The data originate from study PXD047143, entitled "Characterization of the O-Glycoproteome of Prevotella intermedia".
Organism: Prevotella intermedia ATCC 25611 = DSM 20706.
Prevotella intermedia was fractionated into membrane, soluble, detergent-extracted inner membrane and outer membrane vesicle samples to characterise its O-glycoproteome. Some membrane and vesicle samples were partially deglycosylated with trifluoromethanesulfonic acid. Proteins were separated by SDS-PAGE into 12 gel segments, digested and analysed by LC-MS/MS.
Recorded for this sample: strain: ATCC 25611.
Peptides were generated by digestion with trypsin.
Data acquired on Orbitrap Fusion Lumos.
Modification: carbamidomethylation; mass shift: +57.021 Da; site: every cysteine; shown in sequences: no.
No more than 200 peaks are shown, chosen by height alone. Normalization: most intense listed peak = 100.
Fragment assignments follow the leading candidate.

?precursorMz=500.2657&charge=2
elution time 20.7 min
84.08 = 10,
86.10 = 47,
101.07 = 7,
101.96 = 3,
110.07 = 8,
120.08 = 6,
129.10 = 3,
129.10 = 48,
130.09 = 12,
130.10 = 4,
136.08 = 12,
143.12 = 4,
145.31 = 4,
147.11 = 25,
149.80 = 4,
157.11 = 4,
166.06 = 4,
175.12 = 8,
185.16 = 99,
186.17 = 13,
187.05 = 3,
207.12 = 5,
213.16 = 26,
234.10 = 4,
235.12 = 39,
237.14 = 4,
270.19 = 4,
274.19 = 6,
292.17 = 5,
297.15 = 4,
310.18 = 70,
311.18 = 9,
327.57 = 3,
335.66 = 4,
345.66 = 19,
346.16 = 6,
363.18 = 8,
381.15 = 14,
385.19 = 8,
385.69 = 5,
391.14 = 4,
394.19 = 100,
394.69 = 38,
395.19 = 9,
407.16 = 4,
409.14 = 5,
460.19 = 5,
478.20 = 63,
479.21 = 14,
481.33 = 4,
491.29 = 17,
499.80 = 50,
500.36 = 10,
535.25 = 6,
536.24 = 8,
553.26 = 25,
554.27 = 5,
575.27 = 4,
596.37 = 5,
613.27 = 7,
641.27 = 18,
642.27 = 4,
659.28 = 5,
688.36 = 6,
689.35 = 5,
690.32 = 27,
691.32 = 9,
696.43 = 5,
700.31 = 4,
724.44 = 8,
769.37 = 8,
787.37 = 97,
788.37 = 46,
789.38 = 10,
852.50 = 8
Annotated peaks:
y1 147.11
y2 310.18
y4 553.26
y5 690.32
y5 2+ 345.66
y6 787.37
y6 2+ 394.19
b2 213.16
y1-H2O 129.10
y1-NH3 130.09
y2-H2O 292.17
y4-H2O 535.25
y4-NH3 536.24
y6-H2O 769.37
y6-H2O 2+ 385.19
a2 185.16
int(PH-CO) 207.12
int(PH) 235.12
int(PHQ) 363.18
int(HQD) 381.15
int(QDY) 407.16
int(PHQD) 478.20
int(PHQDY) 641.27
K-NH3 immonium 84.08
L/I immonium 86.10
Q immonium 101.07
H immonium 110.07
Y immonium 136.08
y1-H2O isotope 130.10
a2 isotope 186.17
y2 isotope 311.18
y5 2+ isotope 346.16
y6-H2O 2+ isotope 385.69
y6 2+ isotope 394.69
y6 2+ 2nd isotope 395.19
int(PHQD) isotope 479.21
y4 isotope 554.27
int(PHQDY) isotope 642.27
y5 isotope 691.32
y6 isotope 788.37
y6 2nd isotope 789.38
Suggested sequence: LVPHQDYK (confident)
Chemical formula: C46H70N12O13
Calculated monoisotopic mass: 998.5185 Da
Matched intensity: 82%
Bonds covered: 5 of 7
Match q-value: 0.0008
Observed mass: 998.517 Da